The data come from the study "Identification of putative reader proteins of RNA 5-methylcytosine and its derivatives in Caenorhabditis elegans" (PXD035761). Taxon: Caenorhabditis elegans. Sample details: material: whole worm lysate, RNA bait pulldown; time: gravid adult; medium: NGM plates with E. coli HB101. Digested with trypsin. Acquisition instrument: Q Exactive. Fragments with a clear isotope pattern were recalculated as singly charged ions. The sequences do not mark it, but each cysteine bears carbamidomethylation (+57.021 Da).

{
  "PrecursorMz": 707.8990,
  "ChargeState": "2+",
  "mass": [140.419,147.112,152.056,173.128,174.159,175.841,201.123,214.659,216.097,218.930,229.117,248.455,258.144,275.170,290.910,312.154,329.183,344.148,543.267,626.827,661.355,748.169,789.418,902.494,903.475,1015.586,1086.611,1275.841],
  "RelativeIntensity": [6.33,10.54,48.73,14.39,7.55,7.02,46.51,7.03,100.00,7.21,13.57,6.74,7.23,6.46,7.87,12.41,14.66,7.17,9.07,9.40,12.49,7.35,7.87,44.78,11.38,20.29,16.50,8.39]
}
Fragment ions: {"147.112": "y1+ +K", "275.170": "y2+ +Q", "661.355": "y6+", "789.418": "y7+ +Q", "902.494": "y8+ +I", "1015.586": "y9+ +I", "1086.611": "y10+ +A", "216.097": "b2+ +SQ", "329.183": "b3+ +L", "258.144": "y2-NH3+", "312.154": "b3-NH3+", "173.128": "int SL-CO", "201.123": "int SL"}
Possible identities:
#1 SQLAIIQSLADQK: 99%
Modified residues: none; Formula: C61H107N17O21; Mass error: +0.5 ppm; Matched intensity: 66%; Backbone bonds with an ion: 8 of 12; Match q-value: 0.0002; Protein match: Cullin-associated NEDD8-dissociated protein 1 (cand-1, G5ED41); Taxon: Caenorhabditis elegans; Measured neutral mass: 1413.783 Da